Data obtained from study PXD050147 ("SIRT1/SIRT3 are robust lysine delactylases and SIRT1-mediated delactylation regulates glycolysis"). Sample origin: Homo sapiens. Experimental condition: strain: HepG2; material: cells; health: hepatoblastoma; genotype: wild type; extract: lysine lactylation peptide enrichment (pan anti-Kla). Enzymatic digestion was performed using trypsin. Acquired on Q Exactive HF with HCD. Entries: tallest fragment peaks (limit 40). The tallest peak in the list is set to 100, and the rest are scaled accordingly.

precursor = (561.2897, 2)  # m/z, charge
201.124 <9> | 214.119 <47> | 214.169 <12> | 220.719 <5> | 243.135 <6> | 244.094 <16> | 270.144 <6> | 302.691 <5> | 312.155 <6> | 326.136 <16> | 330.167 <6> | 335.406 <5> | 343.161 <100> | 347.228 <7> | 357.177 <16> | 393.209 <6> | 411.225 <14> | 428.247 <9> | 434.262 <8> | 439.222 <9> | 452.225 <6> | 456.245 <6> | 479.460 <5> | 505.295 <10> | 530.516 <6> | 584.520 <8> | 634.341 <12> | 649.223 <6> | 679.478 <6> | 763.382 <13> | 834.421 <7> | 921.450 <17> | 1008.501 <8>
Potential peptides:
* LSSAEEASK(+72.02)K (prob. 90%)
Modified residues: lactylation on K9; Formula: C46H80N12O20; Theoretical neutral mass: 1120.5612 Da; Error: +3.3 ppm; Cleavages seen: 8 of 9; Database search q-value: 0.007; Species: Homo sapiens; Observed mass: 1120.565 Da; Residues whose order the peaks leave open: K9-K10
Interpreted peaks:
  201.124 b2
  270.144 b3-18
  347.228 y2
  434.262 y3
  452.225 y8-18(2+)
  505.295 y4
  634.341 y5
  763.382 y6
  834.421 y7
  921.450 y8
  1008.501 y9